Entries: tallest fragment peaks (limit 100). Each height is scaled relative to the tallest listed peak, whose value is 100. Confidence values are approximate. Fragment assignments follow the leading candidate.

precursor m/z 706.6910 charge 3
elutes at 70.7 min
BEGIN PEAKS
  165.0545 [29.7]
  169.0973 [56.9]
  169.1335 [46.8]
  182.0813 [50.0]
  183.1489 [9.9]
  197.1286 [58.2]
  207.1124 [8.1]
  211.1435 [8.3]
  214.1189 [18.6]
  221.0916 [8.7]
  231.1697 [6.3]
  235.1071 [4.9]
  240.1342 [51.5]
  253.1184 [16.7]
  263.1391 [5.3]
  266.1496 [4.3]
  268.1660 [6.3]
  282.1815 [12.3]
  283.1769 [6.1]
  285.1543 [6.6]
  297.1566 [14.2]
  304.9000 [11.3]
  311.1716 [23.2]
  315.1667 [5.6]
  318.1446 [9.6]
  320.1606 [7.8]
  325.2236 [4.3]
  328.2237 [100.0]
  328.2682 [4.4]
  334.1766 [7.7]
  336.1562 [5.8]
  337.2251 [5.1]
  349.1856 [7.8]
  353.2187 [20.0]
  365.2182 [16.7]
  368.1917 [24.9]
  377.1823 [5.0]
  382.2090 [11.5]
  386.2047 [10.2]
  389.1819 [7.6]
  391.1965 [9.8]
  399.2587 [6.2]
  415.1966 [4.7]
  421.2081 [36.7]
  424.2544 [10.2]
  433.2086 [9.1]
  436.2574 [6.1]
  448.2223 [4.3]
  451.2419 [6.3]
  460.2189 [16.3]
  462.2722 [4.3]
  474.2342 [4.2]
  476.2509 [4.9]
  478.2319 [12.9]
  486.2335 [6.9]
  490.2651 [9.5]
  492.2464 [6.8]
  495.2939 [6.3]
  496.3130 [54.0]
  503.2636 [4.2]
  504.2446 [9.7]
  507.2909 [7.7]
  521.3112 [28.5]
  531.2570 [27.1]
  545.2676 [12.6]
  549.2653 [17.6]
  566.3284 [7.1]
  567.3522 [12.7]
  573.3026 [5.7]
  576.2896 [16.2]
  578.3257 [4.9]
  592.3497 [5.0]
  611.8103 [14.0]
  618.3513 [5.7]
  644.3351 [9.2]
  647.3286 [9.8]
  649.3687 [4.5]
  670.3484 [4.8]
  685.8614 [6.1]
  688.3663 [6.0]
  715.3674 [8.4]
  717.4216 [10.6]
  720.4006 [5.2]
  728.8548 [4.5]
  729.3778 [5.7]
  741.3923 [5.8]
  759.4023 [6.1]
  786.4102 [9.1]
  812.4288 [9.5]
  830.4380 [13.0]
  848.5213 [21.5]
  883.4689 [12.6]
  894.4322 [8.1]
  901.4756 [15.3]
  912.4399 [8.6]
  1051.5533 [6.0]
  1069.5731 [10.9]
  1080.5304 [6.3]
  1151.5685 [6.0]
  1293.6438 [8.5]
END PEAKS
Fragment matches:
182.0813: y1 +Y
253.1184: y2 +A
421.2081: y4 +PA
492.2464: y5 +A
221.0916: b2 +YG
320.1606: b3 +V
391.1965: b4 +A
490.2651: b5 +V
912.4399: b9
1080.5304: b11 +PA
1151.5685: b12 +A
1293.6438: b14 +AA
235.1071: y2-H2O
894.4322: b9-H2O
462.2722: a5
Best hit: YGVAVSYTAPAAAAYVAAPAAY
Probability correct: 0.90
Molecular formula: C100H144N22O29; Monoisotopic mass: 2117.0470 Da; Explained intensity: 14%; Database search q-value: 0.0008; Protein: Uncharacterized protein (HERILL_LOCUS5702, A0A7R8UKU2); Location: 21-42; Organism: Hermetia illucens; Order not fixed by the main ion series: Y1-G2, S6-A9, P10-A11, Y15-A17, P19-A20

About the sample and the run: Sampled organism(s): Hermetia illucens. Sample conditions: material: whole larvae; time: fifth-instar larvae, 24 h after challenge; treatment: untreated control; extract: 8 M urea lysate, ultrafiltration filtrate (peptides). These are peptides measured without any protease digest. Measured on Q Exactive HF-X (HCD).